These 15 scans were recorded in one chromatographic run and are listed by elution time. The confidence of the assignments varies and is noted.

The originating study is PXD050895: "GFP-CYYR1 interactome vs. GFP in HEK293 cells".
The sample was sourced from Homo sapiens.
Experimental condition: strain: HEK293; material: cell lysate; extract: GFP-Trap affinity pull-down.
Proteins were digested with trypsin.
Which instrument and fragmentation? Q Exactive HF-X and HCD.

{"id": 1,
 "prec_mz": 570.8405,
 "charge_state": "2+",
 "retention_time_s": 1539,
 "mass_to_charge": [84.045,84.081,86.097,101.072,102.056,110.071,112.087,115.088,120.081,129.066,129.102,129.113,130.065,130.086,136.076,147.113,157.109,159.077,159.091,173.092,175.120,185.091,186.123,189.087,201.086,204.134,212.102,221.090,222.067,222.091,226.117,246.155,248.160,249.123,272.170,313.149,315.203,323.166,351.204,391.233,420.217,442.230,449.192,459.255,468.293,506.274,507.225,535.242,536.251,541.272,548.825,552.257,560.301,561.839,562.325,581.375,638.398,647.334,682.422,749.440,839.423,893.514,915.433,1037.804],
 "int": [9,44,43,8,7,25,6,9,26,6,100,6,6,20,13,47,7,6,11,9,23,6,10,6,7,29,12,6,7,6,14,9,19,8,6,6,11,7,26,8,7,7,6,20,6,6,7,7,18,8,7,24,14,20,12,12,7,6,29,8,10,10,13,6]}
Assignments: imm K-NH3 84.08 | imm L/I 86.10 | imm R-NH3 112.09 | y1-H2O 129.10 | a1 129.11 | y1-NH3 130.09 | y1 147.11 | y2 248.16 | internal-TPN 313.15 | y4-NH3 442.23 | y4 459.26 | b4 468.29 | y5 560.30 | parent-H2O++ 561.84 | parent-NH3++ 562.33 | b5 581.38 | b6 682.42 | b8 893.51
Best match: RTPIITPNTK - secure
Monoisotopic mass: 1139.6663 Da
Mass error: +0.2 ppm
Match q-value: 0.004

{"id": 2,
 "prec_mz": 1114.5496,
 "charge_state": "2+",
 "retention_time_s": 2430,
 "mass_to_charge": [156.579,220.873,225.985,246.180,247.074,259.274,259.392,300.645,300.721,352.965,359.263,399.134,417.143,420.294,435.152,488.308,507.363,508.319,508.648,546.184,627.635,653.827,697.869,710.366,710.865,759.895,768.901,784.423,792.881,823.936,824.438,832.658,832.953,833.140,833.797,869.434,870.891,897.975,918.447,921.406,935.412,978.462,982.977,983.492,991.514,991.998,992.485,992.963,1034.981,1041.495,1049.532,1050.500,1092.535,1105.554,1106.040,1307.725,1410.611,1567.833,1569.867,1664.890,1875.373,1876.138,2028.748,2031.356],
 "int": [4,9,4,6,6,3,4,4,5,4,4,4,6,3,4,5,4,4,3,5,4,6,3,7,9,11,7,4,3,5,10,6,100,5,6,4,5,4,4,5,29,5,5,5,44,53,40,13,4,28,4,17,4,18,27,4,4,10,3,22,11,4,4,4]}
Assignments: y2 246.18 | b2 247.07 | y3 359.26 | b4-H2O 417.14 | b4 435.15 | y4 488.31 | b5-H2O 546.18 | y12++ 784.42 | y13-H2O++ 823.94 | y13-NH3++ 824.44 | y13++ 832.95 | b14++ 870.89 | b15++ 935.41 | y16++ 991.51 | b17++ 1041.50 | parent-H2O++ 1105.55 | parent-NH3++ 1106.04 | y10 1307.73 | y12 1567.83 | y13 1664.89
Best match: MDSTEPPYSQKR[Dimethyl]YEEIVK - uncertain; MDSTEPPYSQK[Dimethyl]RYEEIVK - uncertain

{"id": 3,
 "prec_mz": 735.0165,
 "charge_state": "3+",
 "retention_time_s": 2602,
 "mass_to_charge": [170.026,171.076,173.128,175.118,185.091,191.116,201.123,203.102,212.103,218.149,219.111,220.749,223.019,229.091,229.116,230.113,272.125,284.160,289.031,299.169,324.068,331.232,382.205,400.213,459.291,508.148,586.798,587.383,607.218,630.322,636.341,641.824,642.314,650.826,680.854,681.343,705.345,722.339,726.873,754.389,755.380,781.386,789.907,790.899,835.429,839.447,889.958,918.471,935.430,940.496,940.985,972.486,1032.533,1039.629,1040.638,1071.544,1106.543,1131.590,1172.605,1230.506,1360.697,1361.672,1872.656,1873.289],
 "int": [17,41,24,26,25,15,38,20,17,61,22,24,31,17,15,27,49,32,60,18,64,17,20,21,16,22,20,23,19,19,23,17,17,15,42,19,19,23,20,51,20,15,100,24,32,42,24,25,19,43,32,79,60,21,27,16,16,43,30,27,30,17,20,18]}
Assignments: internal-TT-H2O 185.09 | internal-AF-CO 191.12 | y2-NH3 201.12 | internal-TT 203.10 | internal-TQ-H2O 212.10 | y2 218.15 | internal-AF 219.11 | internal-TQ 230.11 | b2 324.07 | y3 331.23 | y5 459.29 | b4-H2O 508.15 | y6 587.38 | b5-H2O 607.22 | y12++ 630.32 | y13++ 680.85 | y14++ 754.39 | y15-NH3++ 781.39 | y15++ 789.91 | y16++ 839.45 | y17++ 889.96 | y9 918.47 | y18++ 940.50 | y10 1032.53 | y11 1131.59 | y13 1360.70
Best match: TC[Cysteinyl]TTVAFTQVNSEDKGALAK - probable
Monoisotopic mass: 2202.0297 Da
Mass error: -0.9 ppm
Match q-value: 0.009

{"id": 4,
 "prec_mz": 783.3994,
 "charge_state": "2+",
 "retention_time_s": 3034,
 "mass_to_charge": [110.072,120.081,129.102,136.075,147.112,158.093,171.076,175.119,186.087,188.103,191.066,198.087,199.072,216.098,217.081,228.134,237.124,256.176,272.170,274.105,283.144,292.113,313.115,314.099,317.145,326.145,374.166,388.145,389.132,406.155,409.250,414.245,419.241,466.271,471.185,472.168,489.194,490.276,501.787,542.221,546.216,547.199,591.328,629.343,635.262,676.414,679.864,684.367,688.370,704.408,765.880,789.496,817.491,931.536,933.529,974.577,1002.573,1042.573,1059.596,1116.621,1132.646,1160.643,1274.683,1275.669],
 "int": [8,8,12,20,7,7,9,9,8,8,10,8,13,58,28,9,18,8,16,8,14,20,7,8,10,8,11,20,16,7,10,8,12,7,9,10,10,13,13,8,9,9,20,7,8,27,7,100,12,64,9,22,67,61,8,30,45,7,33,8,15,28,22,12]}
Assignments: imm Y 136.08 | internal-NA-CO 158.09 | internal-NA 186.09 | internal-TN-CO 188.10 | y2 191.07 | internal-TN-H2O 198.09 | internal-TD-H2O 199.07 | internal-TN 216.10 | internal-TD 217.08 | internal-LN 228.13 | b2 256.18 | y3-H2O 274.11 | y3 292.11 | internal-TNT 317.15 | internal-GTNT 374.17 | y4-H2O 388.15 | y4-NH3 389.13 | y4 406.16 | b7++ 409.25 | b3 419.24 | b8++ 466.27 | y5-H2O 489.19 | b4 490.28 | b9++ 501.79 | y6-H2O 546.22 | y6-NH3 547.20 | b5 591.33 | y7 635.26 | a6 676.41 | b13++ 688.37 | b6 704.41 | a7 789.50 | b7 817.49 | b8 931.54 | a9 974.58 | b9 1002.57 | b10-NH3 1042.57 | b10 1059.60 | a11 1132.65 | b11 1160.64 | b12 1274.68
Best match: RVYATILNAGTNTDG - secure
Monoisotopic mass: 1564.7845 Da
Mass error: -0.2 ppm
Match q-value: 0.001

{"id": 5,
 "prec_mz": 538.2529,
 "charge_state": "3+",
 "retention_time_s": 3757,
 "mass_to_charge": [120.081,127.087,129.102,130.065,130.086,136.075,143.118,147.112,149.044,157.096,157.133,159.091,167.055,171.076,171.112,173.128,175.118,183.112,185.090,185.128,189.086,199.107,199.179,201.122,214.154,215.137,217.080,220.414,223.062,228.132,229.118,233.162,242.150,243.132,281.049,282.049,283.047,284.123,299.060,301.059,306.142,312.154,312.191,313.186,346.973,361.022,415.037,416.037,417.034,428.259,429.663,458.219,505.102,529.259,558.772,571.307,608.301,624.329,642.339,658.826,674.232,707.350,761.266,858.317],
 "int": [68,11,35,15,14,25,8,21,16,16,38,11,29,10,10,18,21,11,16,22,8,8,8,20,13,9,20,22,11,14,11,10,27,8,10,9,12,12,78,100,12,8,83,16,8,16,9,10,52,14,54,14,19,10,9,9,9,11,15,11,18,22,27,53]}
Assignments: imm Y 136.08 | y1 175.12 | a2 189.09 | b2 217.08 | b3-H2O 312.15 | internal-QIA 313.19 | y7++ 429.66 | b4 458.22 | b5 571.31 | b6-H2O 624.33 | b6 642.34 | y5 674.23 | y6 761.27 | y7 858.32
Best match: TDIQIALPSGC[Cysteinyl]YGR - probable
Monoisotopic mass: 1611.7385 Da
Mass error: -1.0 ppm
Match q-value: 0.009

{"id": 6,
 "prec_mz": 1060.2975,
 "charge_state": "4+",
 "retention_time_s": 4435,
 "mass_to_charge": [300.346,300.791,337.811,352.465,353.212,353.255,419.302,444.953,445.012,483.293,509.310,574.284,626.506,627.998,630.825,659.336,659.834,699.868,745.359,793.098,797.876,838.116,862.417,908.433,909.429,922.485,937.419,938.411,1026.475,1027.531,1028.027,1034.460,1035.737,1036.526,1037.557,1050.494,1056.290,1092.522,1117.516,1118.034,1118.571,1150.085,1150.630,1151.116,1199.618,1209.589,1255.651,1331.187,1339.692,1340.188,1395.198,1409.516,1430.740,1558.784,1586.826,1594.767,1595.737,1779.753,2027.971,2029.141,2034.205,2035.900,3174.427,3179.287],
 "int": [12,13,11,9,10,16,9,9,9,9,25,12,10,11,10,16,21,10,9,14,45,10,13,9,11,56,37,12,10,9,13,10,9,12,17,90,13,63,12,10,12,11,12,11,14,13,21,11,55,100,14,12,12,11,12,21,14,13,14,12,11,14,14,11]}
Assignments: internal-PGLSK 483.29 | internal-PLGLQ 509.31 | b12++ 574.28 | b13++ 630.83 | b14++ 659.34 | b14++ isotope 659.83 | y7 908.43 | y15++ 909.43 | b10 937.42 | b11 1050.49 | y9 1092.52 | y22++ 1255.65 | y24-NH3++ 1331.19 | y24++ 1339.69 | y24++ isotope 1340.19 | y25-NH3++ 1395.20 | b15 1430.74 | b16 1558.78 | y17 2027.97
Best match: NGPHSNSSGVLPLGLQPAPGLSKPLPSQVWQPSPDTWHPR via the M+2 peak - probable
Monoisotopic mass: 4235.1665 Da
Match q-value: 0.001

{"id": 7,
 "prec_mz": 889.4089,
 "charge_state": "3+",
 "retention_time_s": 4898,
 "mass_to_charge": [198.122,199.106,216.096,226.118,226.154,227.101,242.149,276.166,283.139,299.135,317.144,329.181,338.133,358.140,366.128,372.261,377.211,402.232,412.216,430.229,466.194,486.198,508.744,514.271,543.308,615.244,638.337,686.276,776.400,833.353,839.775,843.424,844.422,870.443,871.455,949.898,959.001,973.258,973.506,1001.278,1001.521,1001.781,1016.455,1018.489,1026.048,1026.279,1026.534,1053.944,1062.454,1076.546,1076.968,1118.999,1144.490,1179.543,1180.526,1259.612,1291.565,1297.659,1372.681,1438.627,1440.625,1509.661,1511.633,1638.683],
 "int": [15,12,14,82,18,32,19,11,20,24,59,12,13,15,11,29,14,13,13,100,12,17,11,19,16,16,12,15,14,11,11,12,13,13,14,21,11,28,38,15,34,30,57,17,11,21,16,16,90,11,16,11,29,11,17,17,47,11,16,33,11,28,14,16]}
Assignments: y2 276.17 | b3-H2O 299.14 | b3 317.14 | internal-SQL 329.18 | y3 377.21 | a4 402.23 | b4-H2O 412.22 | b4 430.23 | y4 514.27 | b5 543.31 | y18-NH3++ 1053.94 | y18++ 1062.45 | y19++ 1119.00
Best match: TSQLIPEM[Oxidation]QE[Dehydrated]AFFQCQVCAHTTR - outside chance; TSQLIPE[Dehydrated]M[Oxidation]QEAFFQCQVCAHTTR - outside chance

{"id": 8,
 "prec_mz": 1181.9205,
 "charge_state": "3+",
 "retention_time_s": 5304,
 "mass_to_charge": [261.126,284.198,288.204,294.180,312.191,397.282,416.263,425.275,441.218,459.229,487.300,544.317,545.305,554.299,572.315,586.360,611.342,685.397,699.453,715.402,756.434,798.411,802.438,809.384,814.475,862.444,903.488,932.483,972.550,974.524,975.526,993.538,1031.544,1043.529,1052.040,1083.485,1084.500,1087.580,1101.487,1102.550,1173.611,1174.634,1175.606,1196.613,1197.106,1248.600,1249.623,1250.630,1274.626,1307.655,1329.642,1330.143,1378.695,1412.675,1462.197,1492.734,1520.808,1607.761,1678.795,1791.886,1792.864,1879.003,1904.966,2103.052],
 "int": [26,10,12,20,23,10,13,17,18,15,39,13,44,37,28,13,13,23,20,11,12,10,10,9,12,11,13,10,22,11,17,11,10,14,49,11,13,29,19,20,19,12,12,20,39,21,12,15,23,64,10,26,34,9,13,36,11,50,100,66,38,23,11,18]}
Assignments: y5 545.31 | y7 715.40 | y8 802.44 | y9 903.49 | y10 1031.54 | b12-H2O 1083.49 | b12 1101.49 | y12 1173.61 | parent-H2O+++ 1175.61 | y15 1520.81
Best match: LGCSPANGNSTVPSLPDNNALFVTAAQTSGLPSSVR via the M+1 peak - uncertain; LGCSPANGNSTVPSLPDNN[Deamidated]ALFVTAAQTSGLPSSVR - outside chance; LGCSPANGNSTVPSLPDN[Deamidated]NALFVTAAQTSGLPSSVR - outside chance

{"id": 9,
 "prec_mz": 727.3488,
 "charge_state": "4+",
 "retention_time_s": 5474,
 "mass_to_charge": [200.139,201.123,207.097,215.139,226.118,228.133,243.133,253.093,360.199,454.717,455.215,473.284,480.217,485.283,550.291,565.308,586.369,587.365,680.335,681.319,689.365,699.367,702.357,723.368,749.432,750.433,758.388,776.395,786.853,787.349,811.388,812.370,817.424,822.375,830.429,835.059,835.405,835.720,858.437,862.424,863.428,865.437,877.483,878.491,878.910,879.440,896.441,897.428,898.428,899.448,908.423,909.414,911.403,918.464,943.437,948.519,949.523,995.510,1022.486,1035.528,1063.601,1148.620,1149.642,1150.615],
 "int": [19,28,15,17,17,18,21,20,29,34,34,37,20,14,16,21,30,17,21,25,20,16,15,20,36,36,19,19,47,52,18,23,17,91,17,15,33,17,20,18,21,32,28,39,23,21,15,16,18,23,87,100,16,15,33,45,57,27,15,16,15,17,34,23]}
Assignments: y7++ 454.72 | y7++ isotope 455.22 | y4 565.31 | y5 680.34 | b13++ 786.85 | b13++ isotope 787.35 | b14++ 822.38 | b21+++ 835.72 | b15++ 878.91 | y7 908.42 | b16++ 943.44
Best match: DQHDTFFLRDPAEALQ[Deamidated]LPMDYVQR - uncertain

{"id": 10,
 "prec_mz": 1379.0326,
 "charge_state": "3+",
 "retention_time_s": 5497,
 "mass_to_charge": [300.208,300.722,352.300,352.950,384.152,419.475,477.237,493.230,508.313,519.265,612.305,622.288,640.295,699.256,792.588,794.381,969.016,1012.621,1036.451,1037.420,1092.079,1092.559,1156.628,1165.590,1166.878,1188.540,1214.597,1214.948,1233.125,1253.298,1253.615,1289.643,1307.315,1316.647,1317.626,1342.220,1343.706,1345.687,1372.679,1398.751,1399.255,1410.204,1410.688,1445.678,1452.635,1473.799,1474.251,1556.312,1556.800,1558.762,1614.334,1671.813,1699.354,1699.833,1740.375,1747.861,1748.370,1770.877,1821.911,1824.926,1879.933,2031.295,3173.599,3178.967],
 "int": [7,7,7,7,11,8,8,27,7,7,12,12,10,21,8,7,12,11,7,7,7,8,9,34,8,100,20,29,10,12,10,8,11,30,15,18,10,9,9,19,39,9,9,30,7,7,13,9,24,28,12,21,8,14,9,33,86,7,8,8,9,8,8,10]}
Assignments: b4 493.23 | y4 519.27 | b5-H2O 622.29 | b5 640.30 | b7 794.38 | y18++ 1092.08 | y9 1188.54 | y32+++ 1253.30 | y10 1316.65 | y22++ 1342.22 | b24++ 1345.69 | y23++ 1398.75 | y23++ isotope 1399.26 | b25++ 1410.20 | y11 1445.68 | b13 1452.64 | b26++ 1474.25 | y26++ 1556.31 | y12 1558.76 | y30++ 1748.37 | y31++ 1821.91 | b28 3173.60
Best match: TLYDFPGN[Deamidated]DAEDLPFKKGEILVIIEKPEEQWWSAR - outside chance

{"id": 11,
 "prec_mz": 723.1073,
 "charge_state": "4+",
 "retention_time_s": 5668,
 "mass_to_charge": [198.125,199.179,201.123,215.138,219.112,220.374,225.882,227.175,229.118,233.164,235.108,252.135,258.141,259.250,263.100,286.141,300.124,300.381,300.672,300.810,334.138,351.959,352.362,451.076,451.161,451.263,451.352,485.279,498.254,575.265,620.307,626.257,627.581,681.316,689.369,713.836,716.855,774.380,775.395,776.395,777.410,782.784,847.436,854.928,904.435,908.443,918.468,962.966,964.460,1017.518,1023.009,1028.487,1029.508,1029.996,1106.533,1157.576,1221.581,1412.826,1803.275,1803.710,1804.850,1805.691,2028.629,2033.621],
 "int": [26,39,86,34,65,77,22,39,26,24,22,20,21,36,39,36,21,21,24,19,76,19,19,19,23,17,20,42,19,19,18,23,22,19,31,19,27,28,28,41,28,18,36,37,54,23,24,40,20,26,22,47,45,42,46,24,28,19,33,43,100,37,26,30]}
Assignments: b2 219.11 | b3 334.14 | y5 575.27 | y14++ 854.93 | b24+++ 904.44 | y16++ 962.97 | y17++ 1028.49 | y9 1106.53
Best match: AFDLGATGVMTDYPTKLRDFLHNFSA via the M+2 peak - probable
Monoisotopic mass: 2886.4011 Da
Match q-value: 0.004

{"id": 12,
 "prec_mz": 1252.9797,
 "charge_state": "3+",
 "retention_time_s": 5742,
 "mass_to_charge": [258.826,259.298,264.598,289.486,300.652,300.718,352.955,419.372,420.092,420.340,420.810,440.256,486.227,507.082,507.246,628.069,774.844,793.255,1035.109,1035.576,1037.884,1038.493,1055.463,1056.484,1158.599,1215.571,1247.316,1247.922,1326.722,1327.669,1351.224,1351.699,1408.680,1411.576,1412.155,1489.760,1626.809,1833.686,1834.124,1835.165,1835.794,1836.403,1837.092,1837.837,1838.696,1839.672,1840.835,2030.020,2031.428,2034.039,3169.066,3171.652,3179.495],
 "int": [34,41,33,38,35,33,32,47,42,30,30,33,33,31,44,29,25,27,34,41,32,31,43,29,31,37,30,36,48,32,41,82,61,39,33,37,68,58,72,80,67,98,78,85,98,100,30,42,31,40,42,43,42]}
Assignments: y4 440.26 | b9 1055.46 | b20++ 1215.57 | y12 1326.72 | y23++ 1351.22 | y13 1489.76 | y14 1626.81
Best match: IGDQEFDHLPALLEFYKIHYLDTTTLIEPAPR via the M+1 peak - uncertain

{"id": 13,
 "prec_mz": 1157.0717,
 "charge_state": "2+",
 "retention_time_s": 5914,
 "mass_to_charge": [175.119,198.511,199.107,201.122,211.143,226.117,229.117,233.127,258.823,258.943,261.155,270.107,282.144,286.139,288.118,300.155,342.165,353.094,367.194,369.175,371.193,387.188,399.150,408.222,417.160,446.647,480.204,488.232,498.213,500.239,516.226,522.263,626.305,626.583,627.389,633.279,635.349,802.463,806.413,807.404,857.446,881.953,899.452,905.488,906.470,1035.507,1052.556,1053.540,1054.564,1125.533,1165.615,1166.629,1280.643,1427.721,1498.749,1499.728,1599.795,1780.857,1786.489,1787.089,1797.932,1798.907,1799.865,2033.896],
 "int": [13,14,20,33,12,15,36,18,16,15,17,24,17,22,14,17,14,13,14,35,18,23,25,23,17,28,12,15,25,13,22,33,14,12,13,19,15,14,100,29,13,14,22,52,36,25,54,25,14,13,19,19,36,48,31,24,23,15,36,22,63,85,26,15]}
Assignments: internal-PT 199.11 | a2 201.12 | b2 229.12 | y2 261.16 | internal-EGT-H2O 270.11 | internal-PTT-H2O 282.14 | b3 286.14 | internal-EGT 288.12 | internal-PTT 300.16 | b4-H2O 369.18 | internal-PTTA 371.19 | b4 387.19 | y3 408.22 | internal-EGTE 417.16 | a5 488.23 | b5-H2O 498.21 | b5 516.23 | y4 522.26 | y5 635.35 | y7 806.41 | y16++ 899.45 | y8 905.49 | y9-NH3 1035.51 | y9 1052.56 | y10 1165.62 | y10 isotope 1166.63 | y11 1280.64 | y12 1427.72 | y13 1498.75 | y14 1599.80 | y16-NH3 1780.86 | y16 1797.93
Best match: VEGTEPTTAFN[Deamidated]LFVGNLNFNK - probable
Monoisotopic mass: 2312.1325 Da
Mass error: -1.6 ppm
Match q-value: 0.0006

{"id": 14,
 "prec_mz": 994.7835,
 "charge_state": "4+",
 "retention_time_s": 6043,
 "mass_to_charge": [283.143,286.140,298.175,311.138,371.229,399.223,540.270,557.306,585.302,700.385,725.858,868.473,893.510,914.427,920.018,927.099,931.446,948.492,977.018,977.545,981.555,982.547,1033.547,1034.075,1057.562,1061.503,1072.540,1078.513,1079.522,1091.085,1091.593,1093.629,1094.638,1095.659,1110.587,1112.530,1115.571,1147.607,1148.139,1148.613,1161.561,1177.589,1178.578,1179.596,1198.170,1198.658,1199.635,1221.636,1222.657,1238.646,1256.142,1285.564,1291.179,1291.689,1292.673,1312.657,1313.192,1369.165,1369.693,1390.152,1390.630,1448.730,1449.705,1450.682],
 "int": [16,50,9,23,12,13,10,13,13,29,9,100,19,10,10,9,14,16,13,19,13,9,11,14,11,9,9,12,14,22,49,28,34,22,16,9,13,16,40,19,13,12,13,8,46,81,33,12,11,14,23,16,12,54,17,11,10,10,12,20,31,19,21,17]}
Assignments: a2 283.14 | b2 311.14 | y6 700.39 | y8 868.47 | y9 981.56 | b20++ 1057.56 | y11-NH3 1221.64 | y11 1238.65 | b24++ 1256.14
Best match: YFLAEGIVNGHTLLVASAKEDPANILQELPAPLLDDK via the M+1 peak - uncertain

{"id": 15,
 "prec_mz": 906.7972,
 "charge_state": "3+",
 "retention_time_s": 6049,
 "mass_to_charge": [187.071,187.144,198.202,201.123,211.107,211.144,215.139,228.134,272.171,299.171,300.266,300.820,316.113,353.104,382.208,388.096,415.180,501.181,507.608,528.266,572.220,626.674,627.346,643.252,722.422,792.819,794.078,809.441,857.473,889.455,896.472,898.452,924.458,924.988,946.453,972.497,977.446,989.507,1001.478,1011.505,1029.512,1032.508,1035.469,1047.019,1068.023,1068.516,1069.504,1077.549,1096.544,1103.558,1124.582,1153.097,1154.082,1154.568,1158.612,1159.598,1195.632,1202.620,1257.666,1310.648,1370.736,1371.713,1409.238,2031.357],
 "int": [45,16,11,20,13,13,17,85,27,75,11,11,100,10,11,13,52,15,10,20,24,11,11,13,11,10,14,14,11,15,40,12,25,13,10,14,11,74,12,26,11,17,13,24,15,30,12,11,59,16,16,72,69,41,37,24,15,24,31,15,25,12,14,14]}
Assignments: b2-NH3 211.11 | b2 228.13 | y2 272.17 | b3 299.17 | y7 857.47 | y16++ 924.46 | y8 972.50 | y18++ 1032.51 | y19++ 1068.02 | y19++ isotope 1068.52 | y20++ 1103.56 | y21++ 1154.08 | y10 1158.61 | y11 1257.67
Best match: INALTAASEAAC[Cysteinyl]LIVSVDETIKNPR - favoured